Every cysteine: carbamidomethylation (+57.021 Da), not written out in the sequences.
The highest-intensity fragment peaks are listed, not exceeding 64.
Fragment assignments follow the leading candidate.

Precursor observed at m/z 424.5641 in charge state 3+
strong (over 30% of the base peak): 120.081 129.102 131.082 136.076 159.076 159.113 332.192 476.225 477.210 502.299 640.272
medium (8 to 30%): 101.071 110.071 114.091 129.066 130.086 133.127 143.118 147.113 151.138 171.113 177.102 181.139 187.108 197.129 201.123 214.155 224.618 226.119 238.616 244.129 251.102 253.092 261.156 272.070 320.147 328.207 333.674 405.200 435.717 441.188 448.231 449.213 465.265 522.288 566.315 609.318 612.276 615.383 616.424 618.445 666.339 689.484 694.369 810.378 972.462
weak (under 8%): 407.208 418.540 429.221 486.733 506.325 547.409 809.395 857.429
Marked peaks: 101.071: a1; 110.071: immonium H; 129.102: y1-H2O; 130.086: y1-NH3; 131.082: y2 2+; 136.076: immonium Y; 143.118: int LG-CO; 147.113: y1; 171.113: int LG; 214.155: a2; 238.616: b4-H2O 2+; 244.129: y2-NH3; 253.092: int DH; 261.156: y2; 320.147: b5-H2O 2+; 332.192: y3; 405.200: b7-H2O 2+; 476.225: b4-H2O; 477.210: b4-NH3; 502.299: y5; 615.383: y6; 640.272: b5-NH3; 809.395: b7-H2O; 810.378: b7-NH3
Putative IDs: {"QIDHYLGLANK": "99%"}
Modified residues: none
Monoisotopic mass: 1270.6670 Da
Mass error: +2.7 ppm
Matched intensity: 52%
Protein: Reticulon-4 (RTN4, Q9NQC3)
Organism: Homo sapiens
Precursor neutral mass: 1270.670 Da
Stretches of unproven order: Q1-Y5, G7-L8

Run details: Species sampled: Homo sapiens. Recorded for this sample: strain: HCA2-hTert; material: primary fibroblasts; genotype: ATG5 knockout; treatment: heavy SILAC labeling (13C6 Arg, 13C6 Lys); time: 4 days of labeling; medium: SILAC MEM with 15% dialyzed FBS; setting: confluent quiescent culture; fraction: 5. Fragmentation by HCD.